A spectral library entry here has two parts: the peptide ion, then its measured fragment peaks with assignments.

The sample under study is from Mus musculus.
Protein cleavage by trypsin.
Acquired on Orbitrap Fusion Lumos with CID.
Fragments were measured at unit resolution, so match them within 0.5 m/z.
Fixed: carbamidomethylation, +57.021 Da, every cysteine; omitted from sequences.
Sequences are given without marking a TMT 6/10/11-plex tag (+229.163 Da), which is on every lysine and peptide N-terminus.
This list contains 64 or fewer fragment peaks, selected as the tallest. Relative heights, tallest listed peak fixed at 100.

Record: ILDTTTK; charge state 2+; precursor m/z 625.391
<pre>
230.1  25
278.1  12
315.1  10 "a1"
343.2  28 "b1"
376.2  19 "y1"
447.3  7
456.3  14 "b2"
458.3  15
473.4  24
477.4  11 "y2"
494.8  6
506.3  8
512.1  6
546.0  10
557.0  7
561.3  10 "y3-NH3"
566.9  8
571.3  77 "b3"
572.7  10
578.4  8 "y3"
582.9  8
587.7  6
590.2  23
592.0  6
593.6  21
594.4  18
595.1  12
597.0  12
598.9  9
603.2  27
604.4  58
607.5  45
609.2  14
609.9  8
610.6  14
612.9  10
613.6  9
615.0  21
616.4  100 "parent-H2O^2"
617.5  11
635.2  10
672.1  12
679.4  87 "y4"
700.4  6
706.5  9
764.5  8
773.4  8 "b5"
777.4  14 "y5-NH3"
792.2  14
794.3  20 "y5"
834.2  6
857.3  9
874.2  7 "b6"
875.3  9
907.5  51 "y6"
972.4  25
988.3  6
1020.3  14
1091.4  14
1092.3  35
1093.5  26
1094.4  17
1095.5  27
1103.3  9
</pre>
Reliability: very high

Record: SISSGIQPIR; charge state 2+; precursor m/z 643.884
<pre>
211.1  4
230.1  13
289.1  7 "a1"
317.2  22 "b1"
325.2  3
345.1  4
368.2  25 "y3-NH3"
385.2  13 "y3"
402.2  9 "a2"
412.2  4 "b2-H2O"
430.2  21 "b2"
496.2  6 "y4-NH3"
500.3  5
513.3  5 "y4"
517.2  17 "b3"
530.9  5
533.7  3
542.3  7
550.8  9
586.3  8 "b4-H2O"
588.5  6
590.1  7
599.2  5
604.2  10 "b4"
612.5  21
622.9  19
626.1  17 "y5"
628.9  20
634.9  83 "parent-H2O^2"
656.1  3
657.1  4
661.3  25 "b5"
683.2  14 "y6"
746.5  10
770.5  15 "y7"
774.4  38 "b6"
775.6  4
791.3  3
829.4  5
857.4  48 "y8"
858.3  5 "y8 iso1"
874.2  11
884.2  5
902.3  100 "b7"
903.5  13
970.3  30 "y9"
971.6  5
999.3  4 "b8"
1034.1  4
1045.2  9
1057.3  24
1058.2  7
1084.3  5
1094.2  4
1100.3  15
1112.5  34 "b9"
1113.5  5 "b9 iso1"
1114.4  4
1128.3  11
1129.4  55
1130.4  26
1131.4  33
1132.4  14
1133.2  4
</pre>
Reliability: very high

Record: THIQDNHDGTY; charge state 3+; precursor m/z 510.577
<pre>
182.0  11 "y1"
274.0  4
291.4  5
304.0  16
305.1  8
355.3  11 "b4^2"
359.0  6
397.6  16
412.8  22 "b5^2"
416.7  33 "b9^3"
424.1  5
430.3  3
432.5  8
435.4  35
437.0  5
438.0  6
438.7  6
441.2  29
444.4  97
450.3  68 "b10^3 or b2-H2O"
456.1  11
457.2  5
460.2  4
466.0  5
467.1  7
468.2  57 "b2"
469.5  12
473.1  4
474.8  8
489.5  25
493.0  9
495.3  14
496.1  4
498.8  60
501.7  22
504.7  100 "parent-H2O^3"
522.9  6
524.5  9
531.8  13 "y9^2"
537.9  7
538.6  14 "b7^2"
581.3  8 "b3"
582.2  4
596.0  29 "b8^2"
624.2  11 "b9^2"
624.8  10
652.9  8
657.5  5
660.8  4
666.0  35 "b10-H2O^2"
674.6  15
675.3  20 "b10^2"
688.2  4
706.2  7 "y6"
715.2  10
716.2  17
717.1  4
821.2  11 "y7"
862.2  3
863.4  4
864.5  5
865.4  5
932.3  9
949.1  7
</pre>
Reliability: very high